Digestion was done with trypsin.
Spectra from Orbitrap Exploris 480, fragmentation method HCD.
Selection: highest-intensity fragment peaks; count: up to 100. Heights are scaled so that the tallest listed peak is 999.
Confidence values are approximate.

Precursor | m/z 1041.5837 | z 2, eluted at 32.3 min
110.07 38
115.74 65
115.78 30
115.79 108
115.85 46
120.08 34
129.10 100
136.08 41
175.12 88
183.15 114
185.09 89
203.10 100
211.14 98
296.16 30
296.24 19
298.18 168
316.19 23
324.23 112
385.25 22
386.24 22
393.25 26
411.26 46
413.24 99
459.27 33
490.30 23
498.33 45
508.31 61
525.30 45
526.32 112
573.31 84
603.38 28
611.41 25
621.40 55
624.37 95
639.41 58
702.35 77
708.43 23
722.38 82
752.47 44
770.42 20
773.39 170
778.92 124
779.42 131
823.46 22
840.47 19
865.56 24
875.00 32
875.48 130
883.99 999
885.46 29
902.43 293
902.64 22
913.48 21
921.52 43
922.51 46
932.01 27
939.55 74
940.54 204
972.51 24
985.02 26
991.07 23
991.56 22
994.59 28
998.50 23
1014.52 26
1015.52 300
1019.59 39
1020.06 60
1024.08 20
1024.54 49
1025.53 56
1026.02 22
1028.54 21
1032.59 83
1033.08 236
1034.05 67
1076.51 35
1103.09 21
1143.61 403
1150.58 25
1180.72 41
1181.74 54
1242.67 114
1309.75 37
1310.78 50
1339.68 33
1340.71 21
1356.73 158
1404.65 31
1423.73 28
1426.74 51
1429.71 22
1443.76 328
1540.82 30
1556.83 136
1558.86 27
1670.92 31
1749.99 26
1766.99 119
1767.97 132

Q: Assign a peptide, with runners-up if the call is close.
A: TTLPILSNVKIEAENGQVR
Posterior probability: 99%

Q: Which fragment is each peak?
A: y1+ = 175.12, y4+ = 459.27, y5+ = 573.31, y6+ = 702.35, y7+ = 773.39, y8+ = 902.43, y9+ = 1015.52, y10+ = 1143.61, y11+ = 1242.67, y12+ = 1356.73, y13+ = 1443.76, y13++ = 722.38, y14+ = 1556.83, y14++ = 778.92, y16+ = 1766.99, y16++ = 883.99, y17++ = 940.54, y18++ = 991.07, b2+ = 203.10, b3+ = 316.19, b4+ = 413.24, b5+ = 526.32, b6+ = 639.41, b8+ = 840.47, b9+ = 939.55, b11+ = 1180.72, y9-NH3+ = 998.50, y12-NH3+ = 1339.68, y13-NH3+ = 1426.74, y14-NH3++ = 770.42, y16-H2O++ = 875.00, y16-NH3++ = 875.48, y17-NH3++ = 932.01, b2-H2O+ = 185.09, b3-H2O+ = 298.18, b5-H2O+ = 508.31, b6-H2O+ = 621.40, b7-H2O+ = 708.43, b8-NH3+ = 823.46, b9-NH3+ = 922.51, a4+ = 385.25, a5+ = 498.33, a6+ = 611.41, prec-H2O++ = 1032.59, prec-NH3++ = 1033.08, internal LP-CO = 183.15, internal LP = 211.14, internal LPI = 324.23, internal PILS = 411.26, internal PILSN = 525.30, internal PILSNV = 624.37, y14++ iso1 = 779.42

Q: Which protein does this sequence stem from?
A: Beta sliding clamp (Amuc_0816, B2UQB4), residues 25 to 43.

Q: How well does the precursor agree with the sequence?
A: Calc. m/z 1041.5813, error +2.3 ppm.

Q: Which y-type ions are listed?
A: y1, y4, y5, y6, y7, y8, y9, y10, y11, y12, y13, y14, y16, y17 and y18.

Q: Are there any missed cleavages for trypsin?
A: 1, C-terminal to K10.